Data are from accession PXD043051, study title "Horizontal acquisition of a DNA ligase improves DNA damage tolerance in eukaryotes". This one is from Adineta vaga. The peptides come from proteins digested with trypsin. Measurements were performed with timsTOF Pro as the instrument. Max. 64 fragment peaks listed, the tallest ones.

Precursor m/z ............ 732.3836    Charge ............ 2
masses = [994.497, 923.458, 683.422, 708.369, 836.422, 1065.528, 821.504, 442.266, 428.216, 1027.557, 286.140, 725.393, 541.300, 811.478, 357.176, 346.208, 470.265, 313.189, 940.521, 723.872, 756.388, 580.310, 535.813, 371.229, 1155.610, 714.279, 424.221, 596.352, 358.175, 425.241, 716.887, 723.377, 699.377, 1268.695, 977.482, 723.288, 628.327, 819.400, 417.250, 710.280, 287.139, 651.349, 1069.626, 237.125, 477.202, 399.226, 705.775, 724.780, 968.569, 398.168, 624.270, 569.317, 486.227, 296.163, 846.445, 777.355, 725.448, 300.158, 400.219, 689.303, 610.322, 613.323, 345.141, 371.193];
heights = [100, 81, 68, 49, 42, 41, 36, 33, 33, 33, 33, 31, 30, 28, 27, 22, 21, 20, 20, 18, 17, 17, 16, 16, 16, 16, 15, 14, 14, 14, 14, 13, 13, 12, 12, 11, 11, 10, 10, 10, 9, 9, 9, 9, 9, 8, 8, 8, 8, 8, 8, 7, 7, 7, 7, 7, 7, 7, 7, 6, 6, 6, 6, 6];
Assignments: 346.21 is y4, 417.25 is y5 +A, 580.31 is y6 +Y, 651.35 is y7 +A, 708.37 is y8 +G, 836.42 is y9 +Q, 923.46 is y10 +S, 994.50 is y11 +A, 1065.53 is y12 +A, 286.14 is b3 +LGD, 399.23 is b4 +L, 470.27 is b5 +A, 541.30 is b6 +A, 628.33 is b7 +S, 756.39 is b8 +Q, 400.22 is y5-NH3, 819.40 is y9-NH3, 977.48 is y11-NH3, 610.32 is b7-H2O, 371.23 is a4, 442.27 is a5, 723.38 is precursor-H2O++, 723.87 is precursor-NH3++, 300.16 is DLA internal, 357.18 is GDLA internal, 358.18 is AASQ internal, 371.19 is DLAA internal
Assignment: LGDLAASQGAYAGAAK 99%
Modifications: none
Chemical formula: C63H102N18O22
Explained intensity: 54%
Cleavages seen: 10 of 15
Stretches of unproven order: L1-D3, G13-K16